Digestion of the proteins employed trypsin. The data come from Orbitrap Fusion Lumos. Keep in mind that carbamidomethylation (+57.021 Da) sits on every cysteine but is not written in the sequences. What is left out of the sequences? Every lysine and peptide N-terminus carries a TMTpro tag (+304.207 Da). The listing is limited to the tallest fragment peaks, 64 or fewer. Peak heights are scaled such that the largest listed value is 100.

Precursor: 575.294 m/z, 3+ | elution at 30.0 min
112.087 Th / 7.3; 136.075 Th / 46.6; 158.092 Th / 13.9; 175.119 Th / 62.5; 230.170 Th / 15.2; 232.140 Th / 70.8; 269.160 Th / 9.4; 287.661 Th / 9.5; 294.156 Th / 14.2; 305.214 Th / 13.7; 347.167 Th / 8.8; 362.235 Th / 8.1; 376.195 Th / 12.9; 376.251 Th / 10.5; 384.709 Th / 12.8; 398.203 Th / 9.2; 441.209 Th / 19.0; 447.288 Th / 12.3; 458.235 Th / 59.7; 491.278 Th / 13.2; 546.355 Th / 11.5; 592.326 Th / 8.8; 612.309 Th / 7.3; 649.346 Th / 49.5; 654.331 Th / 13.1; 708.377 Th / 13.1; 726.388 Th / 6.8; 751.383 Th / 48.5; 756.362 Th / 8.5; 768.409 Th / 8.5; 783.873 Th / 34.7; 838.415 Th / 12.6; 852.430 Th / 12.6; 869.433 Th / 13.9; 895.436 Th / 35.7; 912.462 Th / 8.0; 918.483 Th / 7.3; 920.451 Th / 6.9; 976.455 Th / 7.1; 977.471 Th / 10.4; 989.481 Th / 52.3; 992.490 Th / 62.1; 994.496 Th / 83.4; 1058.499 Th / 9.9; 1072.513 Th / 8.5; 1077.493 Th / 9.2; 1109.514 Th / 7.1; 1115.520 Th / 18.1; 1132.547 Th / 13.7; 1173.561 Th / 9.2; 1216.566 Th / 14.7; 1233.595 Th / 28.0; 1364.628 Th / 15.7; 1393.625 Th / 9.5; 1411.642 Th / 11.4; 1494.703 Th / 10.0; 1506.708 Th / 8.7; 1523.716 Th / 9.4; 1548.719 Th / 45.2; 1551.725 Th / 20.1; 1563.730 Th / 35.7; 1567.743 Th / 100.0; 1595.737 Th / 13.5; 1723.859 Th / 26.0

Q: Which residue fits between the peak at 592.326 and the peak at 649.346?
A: Observed difference: 57.020. Matching residue: glycine (G). Residue mass: 57.021.

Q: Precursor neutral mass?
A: From (m/z − 1.00728) × 3 we get 1722.860 Da.

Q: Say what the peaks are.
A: 175.119 y1 | 458.235 y4 | 768.409 y7 | 384.709 y7++ | 912.462 y9 | 1132.547 y11 | 1233.595 y12 | 362.235 b1 | 491.278 b2 | 592.326 b3 | 649.346 b4 | 869.433 b6 | 158.092 y1-NH3 | 441.209 y4-NH3 | 654.331 y6-NH3 | 751.383 y7-NH3 | 376.195 y7-NH3++ | 838.415 y8-NH3 | 895.436 y9-NH3 | 1058.499 y10-NH3 | 1115.520 y11-NH3 | 1216.566 y12-NH3 | 1723.859 p | 112.087 imm. R-NH3 | 136.075 imm. Y | 305.214 whole tag

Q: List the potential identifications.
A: GETGYGSPGRPGER - confident

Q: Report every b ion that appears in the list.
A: b1, b2, b3, b4 and b6.